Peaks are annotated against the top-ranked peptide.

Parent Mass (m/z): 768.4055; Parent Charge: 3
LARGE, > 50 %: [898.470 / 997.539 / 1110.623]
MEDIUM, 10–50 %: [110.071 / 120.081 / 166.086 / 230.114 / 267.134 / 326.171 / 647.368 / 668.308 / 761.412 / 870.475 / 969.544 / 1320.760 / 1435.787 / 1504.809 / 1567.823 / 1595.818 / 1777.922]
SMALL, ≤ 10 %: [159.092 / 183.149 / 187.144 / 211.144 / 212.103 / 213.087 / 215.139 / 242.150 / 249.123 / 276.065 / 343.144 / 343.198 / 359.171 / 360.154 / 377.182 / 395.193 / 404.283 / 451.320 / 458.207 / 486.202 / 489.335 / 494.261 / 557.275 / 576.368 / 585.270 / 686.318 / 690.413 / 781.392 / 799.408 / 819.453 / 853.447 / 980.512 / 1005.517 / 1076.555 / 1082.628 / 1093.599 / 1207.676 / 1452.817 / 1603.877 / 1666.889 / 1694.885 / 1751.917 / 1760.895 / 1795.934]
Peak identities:
imm(H) 110.071
imm(F) 120.081
y1 166.086
internal LP-CO 183.149
internal TL-CO 187.144
internal LP 211.144
internal QT-H2O 212.103
internal TL 215.139
internal QT 230.114
internal LQ 242.150
y2-H2O 249.123
y2 267.134
internal DC[Carbamidomethyl] 276.065
internal PLD 326.171
internal TLQ 343.198
y3-H2O 377.182
y3 395.193
b1 404.283
internal PLDC[Carbamidomethyl] 486.202
internal PLDC[Carbamidomethyl]V 585.270
b4 647.368
internal PLDC[Carbamidomethyl]VT 686.318
b5 761.412
a6 870.475
b6 898.470
a7 969.544
b7-NH3 980.512
b7 997.539
a8 1082.628
b8-NH3 1093.599
b8 1110.623
b9 1207.676
b10 1320.760
b11 1435.787
a12 1567.823
b12 1595.818
a13 1666.889
b13 1694.885
b14-H2O 1777.922
b14 1795.934
Top candidate: [TMTpro]-VGADNHVLPLDC[Carbamidomethyl]VTLQTF
P(correct): 0.99
Error: -0.2 ppm
Share of listed intensity explained: 84%
Bonds covered: 15 of 17
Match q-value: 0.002
From protein: Glycogen debranching enzyme (Agl, A6HVA9)
Taxon: Rattus norvegicus
Termini: one end was not made by the enzyme
Residues whose order the peaks leave open: G2-D4

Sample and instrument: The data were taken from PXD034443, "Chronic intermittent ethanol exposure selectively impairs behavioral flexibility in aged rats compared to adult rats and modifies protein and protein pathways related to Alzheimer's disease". The biological source of the sample is Rattus norvegicus. Sample details: material: hippocampus; time: young adult (8 weeks old at start); tmt mix: ethanol gavage and water gavage rats; fraction: 1. Peptides were generated by digestion with trypsin. Instrument of acquisition: Q Exactive HF.